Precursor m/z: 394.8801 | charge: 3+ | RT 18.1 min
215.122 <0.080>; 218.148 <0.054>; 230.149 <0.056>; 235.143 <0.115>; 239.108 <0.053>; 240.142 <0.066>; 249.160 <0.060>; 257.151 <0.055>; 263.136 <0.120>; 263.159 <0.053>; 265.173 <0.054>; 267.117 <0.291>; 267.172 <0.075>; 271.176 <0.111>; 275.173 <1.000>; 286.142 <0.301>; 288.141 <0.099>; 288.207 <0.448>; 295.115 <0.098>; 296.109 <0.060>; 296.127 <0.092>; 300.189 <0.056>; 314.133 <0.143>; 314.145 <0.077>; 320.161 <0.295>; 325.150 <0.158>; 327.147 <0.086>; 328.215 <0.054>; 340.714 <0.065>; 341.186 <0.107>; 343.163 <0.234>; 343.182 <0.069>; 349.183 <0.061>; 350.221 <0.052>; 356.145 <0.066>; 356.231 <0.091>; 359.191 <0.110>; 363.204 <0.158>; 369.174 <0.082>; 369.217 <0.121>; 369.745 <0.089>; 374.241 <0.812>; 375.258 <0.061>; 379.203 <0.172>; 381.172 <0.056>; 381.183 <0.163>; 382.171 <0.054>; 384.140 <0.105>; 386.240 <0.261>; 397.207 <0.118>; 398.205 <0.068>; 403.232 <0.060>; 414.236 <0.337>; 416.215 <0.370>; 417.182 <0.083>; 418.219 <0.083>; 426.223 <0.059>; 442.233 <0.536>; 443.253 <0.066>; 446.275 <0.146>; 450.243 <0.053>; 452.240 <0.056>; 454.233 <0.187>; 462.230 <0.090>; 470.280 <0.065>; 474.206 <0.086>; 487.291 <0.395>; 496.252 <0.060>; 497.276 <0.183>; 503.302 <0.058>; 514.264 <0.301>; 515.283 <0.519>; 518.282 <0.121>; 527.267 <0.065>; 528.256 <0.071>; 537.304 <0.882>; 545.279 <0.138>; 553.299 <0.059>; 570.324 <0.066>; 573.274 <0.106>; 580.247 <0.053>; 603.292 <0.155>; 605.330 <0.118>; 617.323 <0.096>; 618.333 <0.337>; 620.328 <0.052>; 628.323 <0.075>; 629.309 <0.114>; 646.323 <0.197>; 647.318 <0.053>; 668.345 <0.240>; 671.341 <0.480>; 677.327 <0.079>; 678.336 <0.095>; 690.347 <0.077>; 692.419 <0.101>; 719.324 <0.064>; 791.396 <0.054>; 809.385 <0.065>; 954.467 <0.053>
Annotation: y2 +AK 218.15 | y3 +G 275.17 | y4 +V 374.24 | y5 +Y 537.30 | y6 +M 668.35 | b2 +TK 230.15 | b3 +E 359.19 | b4 +G 416.22 | b5 +V 515.28 | b6 +M 646.32 | b7 +Y 809.39 | y4-H2O 356.23 | b3-H2O 341.19 | b4-H2O 398.21 | b5-H2O 497.28 | b6-H2O 628.32 | a5 487.29 | a6 618.33 | int EGV 286.14 | int YVG 320.16 | int KEGV 414.24 | int EGVM 417.18
Call: TKEGVMYVGAK
Reliability: near certain
PTMs: none
Intensity explained: 43%
Bonds covered: 8 of 10
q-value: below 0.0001
Protein: Gamma-synuclein (SNCG, O76070)
Residues: 33-43
Precursor neutral mass: 1181.618 Da
Order not fixed by the main ion series: T1-K2, A10-K11

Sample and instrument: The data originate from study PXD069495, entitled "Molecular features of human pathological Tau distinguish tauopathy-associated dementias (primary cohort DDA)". The material is from Homo sapiens. Proteolysis: trypsin. Which instrument? timsTOF Pro.